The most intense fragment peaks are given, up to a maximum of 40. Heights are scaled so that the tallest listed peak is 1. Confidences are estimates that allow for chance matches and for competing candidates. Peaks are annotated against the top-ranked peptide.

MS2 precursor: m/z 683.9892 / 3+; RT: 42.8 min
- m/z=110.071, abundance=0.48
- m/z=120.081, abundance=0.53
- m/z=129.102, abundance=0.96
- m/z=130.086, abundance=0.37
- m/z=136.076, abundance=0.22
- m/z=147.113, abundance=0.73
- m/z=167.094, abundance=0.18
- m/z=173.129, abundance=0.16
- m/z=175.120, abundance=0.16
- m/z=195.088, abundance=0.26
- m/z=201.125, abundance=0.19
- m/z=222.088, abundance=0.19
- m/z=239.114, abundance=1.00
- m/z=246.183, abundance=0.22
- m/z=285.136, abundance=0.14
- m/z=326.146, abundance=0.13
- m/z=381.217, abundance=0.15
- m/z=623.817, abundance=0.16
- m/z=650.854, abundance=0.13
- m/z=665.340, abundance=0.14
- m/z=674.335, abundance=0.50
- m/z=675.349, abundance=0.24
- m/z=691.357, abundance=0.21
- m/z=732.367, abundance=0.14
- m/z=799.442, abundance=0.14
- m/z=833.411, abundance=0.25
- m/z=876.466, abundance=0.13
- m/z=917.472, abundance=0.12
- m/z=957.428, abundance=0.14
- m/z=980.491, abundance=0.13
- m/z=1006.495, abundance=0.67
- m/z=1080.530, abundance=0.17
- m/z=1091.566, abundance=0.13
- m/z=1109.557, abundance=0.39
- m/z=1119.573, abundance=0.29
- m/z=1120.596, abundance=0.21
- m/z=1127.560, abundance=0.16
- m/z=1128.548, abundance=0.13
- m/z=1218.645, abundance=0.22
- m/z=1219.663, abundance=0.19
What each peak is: 147.113 [y1], 732.367 [y7], 833.411 [y8], 980.491 [y9], 239.114 [b2], 326.146 [b3], 957.428 [b9], 129.102 [y1-H2O], 130.086 [y1-NH3], 110.071 [immonium H], 120.081 [immonium F]
Peptide candidates: {"THSPQTSAM[Oxidation]LFTVDNEAGK": "highly likely"}
PTMs: oxidation on M9 | Intensity explained: 44% | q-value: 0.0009 | Protein: Alanine--tRNA ligase, cytoplasmic (Aars1, Q8BGQ7) | Taxon: Mus musculus | Residues the ladder does not order: T1-H2, P4-M9, V13-G18

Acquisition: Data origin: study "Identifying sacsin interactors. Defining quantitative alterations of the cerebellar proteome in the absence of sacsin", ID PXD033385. Organisms in this study: Homo sapiens and Mus musculus. Sample conditions: strain: C57BL/6; material: cerebellum; genotype: wild type; extract: whole tissue lysate (8 M urea); method: Orbitrap Exploris 480. The proteins had been digested by trypsin. MS/MS fragmentation: HCD.